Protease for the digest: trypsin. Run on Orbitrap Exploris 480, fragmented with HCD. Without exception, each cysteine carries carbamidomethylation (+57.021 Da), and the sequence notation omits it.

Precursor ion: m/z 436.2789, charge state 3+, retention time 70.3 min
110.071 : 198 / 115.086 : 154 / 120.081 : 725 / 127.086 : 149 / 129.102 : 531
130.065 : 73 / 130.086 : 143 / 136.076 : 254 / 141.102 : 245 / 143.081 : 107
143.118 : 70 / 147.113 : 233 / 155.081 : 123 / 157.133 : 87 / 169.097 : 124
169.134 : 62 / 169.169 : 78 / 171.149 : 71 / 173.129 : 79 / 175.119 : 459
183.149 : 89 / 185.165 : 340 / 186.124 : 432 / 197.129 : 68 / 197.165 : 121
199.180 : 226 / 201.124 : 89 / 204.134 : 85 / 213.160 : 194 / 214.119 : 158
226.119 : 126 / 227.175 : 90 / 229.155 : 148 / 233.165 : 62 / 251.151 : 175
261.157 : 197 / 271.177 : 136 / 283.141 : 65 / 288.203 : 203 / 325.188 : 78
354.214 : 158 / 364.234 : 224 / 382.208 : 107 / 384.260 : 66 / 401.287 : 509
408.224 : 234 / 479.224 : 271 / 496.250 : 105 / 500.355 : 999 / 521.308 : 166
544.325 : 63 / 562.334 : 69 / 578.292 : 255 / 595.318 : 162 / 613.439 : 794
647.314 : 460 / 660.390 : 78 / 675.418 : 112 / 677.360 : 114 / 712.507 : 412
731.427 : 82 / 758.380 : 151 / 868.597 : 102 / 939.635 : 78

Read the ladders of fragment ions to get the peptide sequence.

Precursor: m/z 436.2789; charge: 3+; neutral mass: 1305.815 Da.

In the y series, reading runs from the C-terminus and begins at water plus a proton (19.018):
y1 175.119: +156.101 = R
y2 288.203: +113.084 = L/I
y3 401.287: +113.084 = L/I
y4 500.355: +99.068 = V
y5 613.439: +113.084 = L/I
y6 712.507: +99.068 = V
y(n) 868.597: +156.090 = a gap that could be R, or G + V
y(n) 939.635: +71.038 = A
From the last y ion up to MH+: 367.19 = residues left unassigned

In the b series, reading runs from the N-terminus and begins at a proton (1.007):
b2 214.119: +213.112 = a gap that could be G + R, or N + V
b(n) 496.250: +282.131 = residues left unassigned
b(n) 595.318: +99.068 = V

Given the precursor mass, the b ion at 214.119 and the y ion at 939.635 break bonds that are 154.08 apart: a gap that could be G + P
Given the precursor mass, the b ion at 496.250 and the y ion at 868.597 break bonds that are 57.02 apart: G

Reading, N- to C-terminus: <gap 213.112><gap 154.08>AGVVLVLLR (unresolved stretches are given as masses). L is written for L/I.

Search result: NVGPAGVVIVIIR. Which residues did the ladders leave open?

Gap 213.112 -> NV (213.111)
Gap 154.08 -> GP (154.074)
Calculated mass 1305.813 Da; observed 1305.815 Da.

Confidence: 0.99
Peak annotations: 127.09 = internal-GP-CO; 141.10 = internal-PA-CO; 155.08 = internal-GP; 169.10 = internal-PA; 175.12 = y1; 185.17 = internal-VI-CO; 186.12 = a2; 199.18 = internal-II-CO; 213.16 = internal-VI; 214.12 = b2; 226.12 = internal-GPA; 227.18 = internal-II; 271.18 = y2-NH3; 283.14 = internal-GPAG; 288.20 = y2; 325.19 = internal-VGPA; 384.26 = y3-NH3; 401.29 = y3; 479.22 = b6-NH3; 496.25 = b6; 500.36 = y4; 578.29 = b7-NH3; 595.32 = b7; 613.44 = y5; 677.36 = b8-NH3; 712.51 = y6; 868.60 = y8; 939.64 = y9